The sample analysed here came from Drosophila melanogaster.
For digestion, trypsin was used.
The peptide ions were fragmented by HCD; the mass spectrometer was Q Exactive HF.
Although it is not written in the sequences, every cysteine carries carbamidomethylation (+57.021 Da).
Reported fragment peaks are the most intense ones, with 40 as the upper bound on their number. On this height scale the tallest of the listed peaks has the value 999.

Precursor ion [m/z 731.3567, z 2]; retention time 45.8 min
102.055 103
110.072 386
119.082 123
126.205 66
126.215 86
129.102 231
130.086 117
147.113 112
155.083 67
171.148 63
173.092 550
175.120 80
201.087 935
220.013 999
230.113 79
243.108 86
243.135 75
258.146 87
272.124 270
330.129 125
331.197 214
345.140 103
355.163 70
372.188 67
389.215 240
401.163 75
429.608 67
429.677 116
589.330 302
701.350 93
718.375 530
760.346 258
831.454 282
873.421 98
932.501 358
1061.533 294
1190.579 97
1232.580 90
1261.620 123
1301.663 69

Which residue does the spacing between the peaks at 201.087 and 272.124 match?
The gap equals 71.037 and corresponds to alanine (A), which has a residue mass of 71.037.

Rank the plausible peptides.
AEAEETIESLNQK
Confidence: 99%

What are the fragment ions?
102.06 = immonium E; 129.10 = y1-H2O; 130.09 = y1-NH3; 147.11 = y1; 173.09 = a2; 201.09 = b2; 243.11 = int NQ; 243.14 = int IE; 258.15 = y2-NH3; 272.12 = b3; 330.13 = int EAE; 372.19 = y3-NH3; 389.22 = y3; 401.16 = b4; 589.33 = y5; 701.35 = y6-NH3; 718.38 = y6; 831.45 = y7; 932.50 = y8; 1061.53 = y9; 1190.58 = y10; 1261.62 = y11

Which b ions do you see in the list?
b2, b3 and b4.

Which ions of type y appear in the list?
y1, y3, y5, y6, y7, y8, y9, y10 and y11.